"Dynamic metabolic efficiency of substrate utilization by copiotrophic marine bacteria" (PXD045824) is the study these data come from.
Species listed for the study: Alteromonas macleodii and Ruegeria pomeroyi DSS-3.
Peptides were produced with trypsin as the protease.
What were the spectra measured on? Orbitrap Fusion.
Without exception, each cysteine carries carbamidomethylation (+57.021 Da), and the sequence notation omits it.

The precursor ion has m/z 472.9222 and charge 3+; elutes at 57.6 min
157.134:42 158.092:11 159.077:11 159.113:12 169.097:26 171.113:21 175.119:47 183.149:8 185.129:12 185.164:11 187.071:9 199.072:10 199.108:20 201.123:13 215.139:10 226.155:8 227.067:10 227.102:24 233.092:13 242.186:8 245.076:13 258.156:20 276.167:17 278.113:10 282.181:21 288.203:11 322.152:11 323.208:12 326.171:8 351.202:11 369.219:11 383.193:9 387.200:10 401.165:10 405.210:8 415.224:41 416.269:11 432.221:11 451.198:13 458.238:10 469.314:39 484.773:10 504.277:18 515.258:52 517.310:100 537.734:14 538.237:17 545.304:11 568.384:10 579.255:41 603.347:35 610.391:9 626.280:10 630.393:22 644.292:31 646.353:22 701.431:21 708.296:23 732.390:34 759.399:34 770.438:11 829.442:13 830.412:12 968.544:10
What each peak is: y1-NH3 158.092; y1 175.119; b2 242.186; y2-CH4SO 258.156; y2 322.152; y3-CH4SO 387.200; y3 451.198; y4-CH4SO 458.238; y5-CH4SO 515.258; y5 579.255; b6 610.391; y6 708.296
Peptide call: LKPALSVEGAEM(+15.99)R (good)
Modified residues: oxidation on M12 | Calculated monoisotopic mass: 1415.7443 Da | Precursor mass error: +0.4 ppm | Matched intensity: 21% | Bonds covered: 7 of 12 | From protein: CaiB/BaiF family protein (SPO0264, Q5LX44) | Position in protein: 415-427 | Organism: Ruegeria pomeroyi | Measured neutral mass: 1415.745 Da